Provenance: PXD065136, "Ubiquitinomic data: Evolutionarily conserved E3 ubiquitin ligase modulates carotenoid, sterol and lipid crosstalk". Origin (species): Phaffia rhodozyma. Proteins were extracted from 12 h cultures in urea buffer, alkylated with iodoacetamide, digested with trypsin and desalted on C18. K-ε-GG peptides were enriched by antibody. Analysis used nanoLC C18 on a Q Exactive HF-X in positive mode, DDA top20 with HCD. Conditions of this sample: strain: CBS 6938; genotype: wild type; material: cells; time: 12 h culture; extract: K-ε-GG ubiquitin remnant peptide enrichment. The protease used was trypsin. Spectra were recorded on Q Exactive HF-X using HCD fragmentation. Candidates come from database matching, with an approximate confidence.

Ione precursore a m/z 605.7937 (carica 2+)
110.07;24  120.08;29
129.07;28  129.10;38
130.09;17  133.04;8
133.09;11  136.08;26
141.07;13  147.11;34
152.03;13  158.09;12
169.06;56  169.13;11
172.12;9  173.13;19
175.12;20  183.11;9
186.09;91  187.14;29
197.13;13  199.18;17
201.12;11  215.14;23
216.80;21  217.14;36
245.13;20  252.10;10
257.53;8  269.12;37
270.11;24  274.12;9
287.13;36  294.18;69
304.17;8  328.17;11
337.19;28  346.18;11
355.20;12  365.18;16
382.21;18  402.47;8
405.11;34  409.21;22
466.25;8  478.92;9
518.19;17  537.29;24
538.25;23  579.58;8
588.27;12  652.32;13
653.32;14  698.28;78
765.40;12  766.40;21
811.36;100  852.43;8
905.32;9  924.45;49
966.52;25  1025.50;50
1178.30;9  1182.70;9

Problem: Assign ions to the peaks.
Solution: 147.11 (y1 +K), 294.18 (y2 +F), 409.21 (y3 +D), 538.25 (y4 +E), 698.28 (y5 +C[+57.0215]), 811.36 (y6 +L), 924.45 (y7 +L), 1025.50 (y8 +T), 186.09 (b2 +GQ), 287.13 (b3 +T), 129.10 (y1-H2O), 130.09 (y1-NH3), 169.06 (b2-NH3), 269.12 (b3-H2O), 270.11 (b3-NH3), 382.21 (b4-H2O), 158.09 (a2), 187.14 (int TL-CO), 197.13 (int TL-H2O), 215.14 (int TL), 274.12 (int LC[+57.0215]), 405.11 (int C[+57.0215]ED), 518.19 (int LC[+57.0215]ED), 120.08 (Imm-F), 133.04 (Imm-C(cam))

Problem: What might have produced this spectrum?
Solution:
#1 GQTLLC[+57.0215]EDFK - 0.99